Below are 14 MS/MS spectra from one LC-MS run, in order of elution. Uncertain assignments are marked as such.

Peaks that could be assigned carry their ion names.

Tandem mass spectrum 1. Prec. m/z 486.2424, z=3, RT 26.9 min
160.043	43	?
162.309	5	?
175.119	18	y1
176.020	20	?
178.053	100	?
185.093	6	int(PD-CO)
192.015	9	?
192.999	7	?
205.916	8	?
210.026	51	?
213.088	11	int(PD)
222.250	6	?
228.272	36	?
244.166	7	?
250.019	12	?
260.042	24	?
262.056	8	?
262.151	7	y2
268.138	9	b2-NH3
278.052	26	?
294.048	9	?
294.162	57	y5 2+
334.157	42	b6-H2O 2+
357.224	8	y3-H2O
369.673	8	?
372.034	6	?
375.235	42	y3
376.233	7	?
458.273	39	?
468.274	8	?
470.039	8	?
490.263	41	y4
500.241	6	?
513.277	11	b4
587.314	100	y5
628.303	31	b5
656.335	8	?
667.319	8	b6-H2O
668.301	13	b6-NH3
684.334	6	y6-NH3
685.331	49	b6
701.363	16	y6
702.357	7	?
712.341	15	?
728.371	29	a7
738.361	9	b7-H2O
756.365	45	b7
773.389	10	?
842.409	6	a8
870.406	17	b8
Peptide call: QRVEN(+0.98)GANPDLSR
Confidence in the match: 0.98
Modifications: deamidation on N5
Bonds covered: 9 of 12
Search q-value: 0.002

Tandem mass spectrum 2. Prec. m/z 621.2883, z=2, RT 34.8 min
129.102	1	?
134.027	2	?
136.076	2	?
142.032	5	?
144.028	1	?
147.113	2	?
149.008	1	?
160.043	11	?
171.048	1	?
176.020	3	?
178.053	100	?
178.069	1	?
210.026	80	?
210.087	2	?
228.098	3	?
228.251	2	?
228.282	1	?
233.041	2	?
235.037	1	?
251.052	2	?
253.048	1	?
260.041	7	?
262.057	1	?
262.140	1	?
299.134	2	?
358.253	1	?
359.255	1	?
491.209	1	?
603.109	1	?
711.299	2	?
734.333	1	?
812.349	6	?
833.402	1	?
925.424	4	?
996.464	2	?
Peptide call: no reliable match

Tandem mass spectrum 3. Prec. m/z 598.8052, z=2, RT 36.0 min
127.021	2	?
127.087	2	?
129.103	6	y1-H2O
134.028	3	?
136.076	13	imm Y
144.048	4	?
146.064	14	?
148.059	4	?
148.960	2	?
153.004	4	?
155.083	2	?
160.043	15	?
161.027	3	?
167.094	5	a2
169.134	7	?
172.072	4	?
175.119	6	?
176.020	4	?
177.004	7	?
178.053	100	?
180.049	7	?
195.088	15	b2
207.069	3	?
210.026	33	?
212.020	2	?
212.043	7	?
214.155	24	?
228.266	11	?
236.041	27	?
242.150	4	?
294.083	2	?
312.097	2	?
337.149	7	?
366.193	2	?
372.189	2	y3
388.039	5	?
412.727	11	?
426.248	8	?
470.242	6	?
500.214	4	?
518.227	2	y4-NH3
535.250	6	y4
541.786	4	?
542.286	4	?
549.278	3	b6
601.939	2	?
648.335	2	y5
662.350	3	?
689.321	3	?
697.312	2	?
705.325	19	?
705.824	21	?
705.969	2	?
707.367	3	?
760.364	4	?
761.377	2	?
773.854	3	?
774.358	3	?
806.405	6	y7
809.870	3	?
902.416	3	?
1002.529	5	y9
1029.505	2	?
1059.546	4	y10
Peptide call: HGPVSAIYD(-18.01)QK
Confidence in the match: 0.25

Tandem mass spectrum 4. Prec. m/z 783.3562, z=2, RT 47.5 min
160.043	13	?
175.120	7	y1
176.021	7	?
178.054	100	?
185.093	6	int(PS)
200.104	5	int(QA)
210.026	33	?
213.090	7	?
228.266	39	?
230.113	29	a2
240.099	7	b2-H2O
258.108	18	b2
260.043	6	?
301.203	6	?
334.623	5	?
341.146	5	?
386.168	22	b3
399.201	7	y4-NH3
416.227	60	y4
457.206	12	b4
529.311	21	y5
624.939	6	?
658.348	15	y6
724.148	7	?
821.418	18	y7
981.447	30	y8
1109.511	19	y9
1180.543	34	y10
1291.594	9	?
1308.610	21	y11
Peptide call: (+57.02)-AEQAQC(+57.02)YELPSGR
Confidence in the match: 0.60
Other candidates: AE(+57.02)QAQC(+57.02)YELPSGR, 0.10

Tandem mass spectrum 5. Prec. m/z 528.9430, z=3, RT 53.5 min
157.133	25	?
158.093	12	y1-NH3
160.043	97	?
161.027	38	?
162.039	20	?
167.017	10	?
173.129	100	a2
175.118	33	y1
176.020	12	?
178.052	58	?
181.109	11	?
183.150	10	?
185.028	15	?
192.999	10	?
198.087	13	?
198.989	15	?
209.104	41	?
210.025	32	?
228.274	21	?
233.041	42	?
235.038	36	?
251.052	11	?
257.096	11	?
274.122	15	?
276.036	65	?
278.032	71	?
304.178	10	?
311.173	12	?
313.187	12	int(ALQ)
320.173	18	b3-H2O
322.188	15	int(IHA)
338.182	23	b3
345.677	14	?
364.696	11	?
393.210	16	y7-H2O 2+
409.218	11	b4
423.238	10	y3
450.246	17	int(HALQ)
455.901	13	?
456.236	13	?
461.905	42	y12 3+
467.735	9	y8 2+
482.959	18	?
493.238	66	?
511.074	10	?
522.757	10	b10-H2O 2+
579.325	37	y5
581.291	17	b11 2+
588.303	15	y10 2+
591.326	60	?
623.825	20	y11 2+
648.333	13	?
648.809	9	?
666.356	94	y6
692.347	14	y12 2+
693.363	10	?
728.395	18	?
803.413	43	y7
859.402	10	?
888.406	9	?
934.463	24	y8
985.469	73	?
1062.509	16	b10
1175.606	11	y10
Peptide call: SIHALQMHSGVFTR at M+1
Confidence in the match: 0.99
Modifications: none
Bonds covered: 10 of 13
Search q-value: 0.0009

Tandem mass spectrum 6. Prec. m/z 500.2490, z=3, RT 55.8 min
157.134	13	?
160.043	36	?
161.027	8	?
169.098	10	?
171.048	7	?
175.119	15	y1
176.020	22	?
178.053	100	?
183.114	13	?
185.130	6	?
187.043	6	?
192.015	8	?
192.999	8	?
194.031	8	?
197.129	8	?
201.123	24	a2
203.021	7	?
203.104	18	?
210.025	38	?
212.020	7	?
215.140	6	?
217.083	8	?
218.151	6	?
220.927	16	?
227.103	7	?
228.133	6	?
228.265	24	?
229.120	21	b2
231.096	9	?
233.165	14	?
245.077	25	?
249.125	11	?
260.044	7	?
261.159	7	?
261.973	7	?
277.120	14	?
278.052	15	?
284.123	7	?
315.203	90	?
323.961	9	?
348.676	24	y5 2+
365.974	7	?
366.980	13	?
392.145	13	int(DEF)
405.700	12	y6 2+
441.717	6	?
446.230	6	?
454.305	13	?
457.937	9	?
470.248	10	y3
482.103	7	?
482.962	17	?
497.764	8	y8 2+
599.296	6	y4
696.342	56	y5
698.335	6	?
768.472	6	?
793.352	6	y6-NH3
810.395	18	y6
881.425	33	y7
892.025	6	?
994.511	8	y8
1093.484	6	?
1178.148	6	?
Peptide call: LDEFLANPETH(+57.02)R
Confidence in the match: 0.70

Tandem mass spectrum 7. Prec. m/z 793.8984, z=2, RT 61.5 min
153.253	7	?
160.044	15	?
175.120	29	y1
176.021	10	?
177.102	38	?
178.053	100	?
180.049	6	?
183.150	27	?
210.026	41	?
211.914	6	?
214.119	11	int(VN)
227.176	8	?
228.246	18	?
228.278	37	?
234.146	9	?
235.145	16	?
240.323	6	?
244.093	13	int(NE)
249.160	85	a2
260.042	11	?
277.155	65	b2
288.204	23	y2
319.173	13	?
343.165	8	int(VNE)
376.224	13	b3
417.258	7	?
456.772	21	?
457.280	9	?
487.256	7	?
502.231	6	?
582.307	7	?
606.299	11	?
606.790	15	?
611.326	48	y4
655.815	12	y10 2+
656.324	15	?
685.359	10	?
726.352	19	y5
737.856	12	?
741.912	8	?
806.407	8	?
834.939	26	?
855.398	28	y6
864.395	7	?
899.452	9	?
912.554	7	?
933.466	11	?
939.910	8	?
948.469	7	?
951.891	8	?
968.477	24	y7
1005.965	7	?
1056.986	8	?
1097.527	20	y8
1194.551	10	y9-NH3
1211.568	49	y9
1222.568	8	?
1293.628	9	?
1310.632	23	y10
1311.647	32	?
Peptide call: LYVNELEDH(+57.02)EIR
Confidence in the match: 0.60
Other candidates: LYVNELEDHE(+57.02)IR, 0.10

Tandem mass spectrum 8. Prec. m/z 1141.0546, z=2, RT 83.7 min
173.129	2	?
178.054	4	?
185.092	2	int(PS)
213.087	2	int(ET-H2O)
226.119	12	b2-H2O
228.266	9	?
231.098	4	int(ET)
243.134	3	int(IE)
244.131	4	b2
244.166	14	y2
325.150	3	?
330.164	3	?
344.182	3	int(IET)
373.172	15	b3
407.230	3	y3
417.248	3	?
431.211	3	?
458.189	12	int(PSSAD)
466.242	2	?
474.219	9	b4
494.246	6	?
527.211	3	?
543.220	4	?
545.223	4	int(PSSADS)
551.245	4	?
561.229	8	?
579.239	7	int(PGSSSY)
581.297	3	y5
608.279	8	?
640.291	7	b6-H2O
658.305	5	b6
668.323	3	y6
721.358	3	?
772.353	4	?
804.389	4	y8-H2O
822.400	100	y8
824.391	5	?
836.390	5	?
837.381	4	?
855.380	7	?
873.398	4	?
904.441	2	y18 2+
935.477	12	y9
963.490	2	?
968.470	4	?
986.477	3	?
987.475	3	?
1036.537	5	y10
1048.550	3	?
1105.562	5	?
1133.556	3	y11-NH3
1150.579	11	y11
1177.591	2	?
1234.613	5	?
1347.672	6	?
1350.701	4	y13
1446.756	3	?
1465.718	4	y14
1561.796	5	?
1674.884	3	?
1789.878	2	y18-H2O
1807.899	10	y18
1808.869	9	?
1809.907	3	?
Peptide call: (+43.01)-SIETPSSADSINTIPGSSSYPK
Confidence in the match: 0.90
Modifications: carbamylation on the N-terminus
Bonds covered: 14 of 21
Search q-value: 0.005

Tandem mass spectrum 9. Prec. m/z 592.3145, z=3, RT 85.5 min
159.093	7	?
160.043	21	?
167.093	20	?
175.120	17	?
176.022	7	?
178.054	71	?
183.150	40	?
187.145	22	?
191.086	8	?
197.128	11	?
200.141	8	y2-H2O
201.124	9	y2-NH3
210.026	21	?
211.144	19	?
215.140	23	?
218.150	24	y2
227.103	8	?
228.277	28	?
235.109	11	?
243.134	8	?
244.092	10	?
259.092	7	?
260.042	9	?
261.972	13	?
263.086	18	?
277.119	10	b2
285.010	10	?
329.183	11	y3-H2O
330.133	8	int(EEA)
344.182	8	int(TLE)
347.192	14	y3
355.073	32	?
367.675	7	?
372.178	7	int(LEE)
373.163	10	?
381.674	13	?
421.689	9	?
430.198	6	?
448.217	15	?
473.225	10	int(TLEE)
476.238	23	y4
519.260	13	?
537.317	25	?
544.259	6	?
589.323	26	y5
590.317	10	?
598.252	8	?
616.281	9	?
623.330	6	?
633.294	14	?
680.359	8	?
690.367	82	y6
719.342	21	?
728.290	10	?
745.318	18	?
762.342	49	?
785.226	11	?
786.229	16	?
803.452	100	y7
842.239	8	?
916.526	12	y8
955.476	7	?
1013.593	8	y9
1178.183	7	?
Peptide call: FEKPEEPIITLEEAK at M+2
Confidence in the match: 0.90
Modifications: none
Bonds covered: 9 of 14
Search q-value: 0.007

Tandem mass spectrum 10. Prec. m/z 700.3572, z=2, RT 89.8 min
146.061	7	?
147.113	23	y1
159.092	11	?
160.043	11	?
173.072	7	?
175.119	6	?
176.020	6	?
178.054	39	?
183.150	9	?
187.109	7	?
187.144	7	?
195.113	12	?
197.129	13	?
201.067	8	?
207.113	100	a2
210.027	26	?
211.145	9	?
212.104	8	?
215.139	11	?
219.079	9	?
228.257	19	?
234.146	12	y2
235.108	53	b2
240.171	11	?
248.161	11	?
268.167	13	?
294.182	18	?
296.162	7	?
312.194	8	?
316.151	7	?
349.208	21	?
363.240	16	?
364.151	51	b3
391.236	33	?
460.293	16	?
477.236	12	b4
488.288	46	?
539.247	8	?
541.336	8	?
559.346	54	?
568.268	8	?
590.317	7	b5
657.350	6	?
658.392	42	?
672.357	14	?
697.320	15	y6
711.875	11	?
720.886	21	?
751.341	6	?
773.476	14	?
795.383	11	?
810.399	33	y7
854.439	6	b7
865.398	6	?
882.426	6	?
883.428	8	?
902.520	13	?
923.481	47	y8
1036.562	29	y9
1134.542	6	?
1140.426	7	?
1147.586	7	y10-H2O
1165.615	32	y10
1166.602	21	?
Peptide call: SFEILLETPNSK + a sodium ion in place of a proton (+21.982 Da) (site open)
Confidence in the match: 0.90

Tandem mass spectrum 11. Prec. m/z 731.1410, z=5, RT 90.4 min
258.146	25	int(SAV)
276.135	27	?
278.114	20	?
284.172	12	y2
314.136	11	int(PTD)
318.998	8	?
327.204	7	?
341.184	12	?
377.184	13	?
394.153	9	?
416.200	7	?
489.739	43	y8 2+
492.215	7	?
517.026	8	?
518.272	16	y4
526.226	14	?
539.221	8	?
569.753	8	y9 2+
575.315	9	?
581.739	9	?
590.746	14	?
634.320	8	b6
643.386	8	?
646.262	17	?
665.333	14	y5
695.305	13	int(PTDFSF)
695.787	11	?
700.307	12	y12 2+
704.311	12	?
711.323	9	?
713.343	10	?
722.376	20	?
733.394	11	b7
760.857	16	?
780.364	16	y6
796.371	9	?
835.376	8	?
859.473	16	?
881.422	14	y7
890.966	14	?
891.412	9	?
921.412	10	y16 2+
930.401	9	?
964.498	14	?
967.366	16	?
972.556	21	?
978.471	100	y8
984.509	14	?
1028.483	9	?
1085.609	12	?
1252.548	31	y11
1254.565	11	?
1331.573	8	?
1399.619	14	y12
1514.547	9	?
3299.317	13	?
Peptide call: SLFQSAVIQESGSTTHHEVDVFGGC(+57.02)PTDFSFHK
Confidence in the match: 0.90
Modifications: carbamidomethylation on C25
Bonds covered: 12 of 32
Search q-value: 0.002

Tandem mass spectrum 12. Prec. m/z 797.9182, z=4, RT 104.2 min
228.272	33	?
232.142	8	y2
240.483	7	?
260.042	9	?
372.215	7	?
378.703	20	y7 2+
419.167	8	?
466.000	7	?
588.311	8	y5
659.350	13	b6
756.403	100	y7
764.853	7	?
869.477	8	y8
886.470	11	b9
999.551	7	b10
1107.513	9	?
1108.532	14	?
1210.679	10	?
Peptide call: VLVAM(+15.99)EAGVIPANLHFDTPNPNIPALNEGR at M+3
Confidence in the match: 0.45
Other candidates: VLVAM(+15.99)EAGVIPAN(+0.98)LHFDTPNPNIPALNEGR at M+2, 0.05

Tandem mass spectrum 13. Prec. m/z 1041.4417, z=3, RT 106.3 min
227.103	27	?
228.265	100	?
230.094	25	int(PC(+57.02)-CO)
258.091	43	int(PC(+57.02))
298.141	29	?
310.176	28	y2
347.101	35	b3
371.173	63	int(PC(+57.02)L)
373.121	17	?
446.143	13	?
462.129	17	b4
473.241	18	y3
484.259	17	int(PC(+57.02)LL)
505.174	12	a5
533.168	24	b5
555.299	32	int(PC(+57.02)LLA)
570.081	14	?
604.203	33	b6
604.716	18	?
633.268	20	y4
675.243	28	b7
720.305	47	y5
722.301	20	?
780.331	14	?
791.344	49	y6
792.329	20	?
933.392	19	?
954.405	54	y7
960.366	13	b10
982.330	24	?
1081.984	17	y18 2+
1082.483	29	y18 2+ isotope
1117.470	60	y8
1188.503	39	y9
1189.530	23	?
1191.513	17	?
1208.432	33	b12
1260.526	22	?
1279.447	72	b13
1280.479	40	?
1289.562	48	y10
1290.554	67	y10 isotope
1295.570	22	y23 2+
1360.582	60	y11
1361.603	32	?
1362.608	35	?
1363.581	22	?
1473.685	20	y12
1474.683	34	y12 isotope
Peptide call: DAC(+57.02)DAAANGNPEAPC(+57.02)LLATAYYASC(+57.02)YYK plus a sodium ion in place of a proton (+21.982 Da), site not determined
Confidence in the match: 0.90

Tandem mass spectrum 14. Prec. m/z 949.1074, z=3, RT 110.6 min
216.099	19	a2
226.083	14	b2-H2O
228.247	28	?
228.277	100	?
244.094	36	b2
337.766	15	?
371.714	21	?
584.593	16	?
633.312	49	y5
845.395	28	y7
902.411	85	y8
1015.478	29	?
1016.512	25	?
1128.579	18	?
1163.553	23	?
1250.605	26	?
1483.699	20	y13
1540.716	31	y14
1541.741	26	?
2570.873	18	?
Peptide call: NEGTENEIMSVVGSFSFIGPDGHTYR at M+2
Confidence in the match: 0.90
Modifications: none
Bonds covered: 6 of 25
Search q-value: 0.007

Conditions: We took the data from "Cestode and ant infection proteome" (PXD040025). This one is from Temnothorax nylanderi. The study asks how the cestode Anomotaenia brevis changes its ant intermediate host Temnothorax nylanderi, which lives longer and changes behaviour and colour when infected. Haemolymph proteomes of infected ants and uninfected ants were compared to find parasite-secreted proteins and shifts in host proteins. Cleavage enzyme: trypsin. Peptides were fragmented with HCD and the spectra were recorded on Q Exactive HF.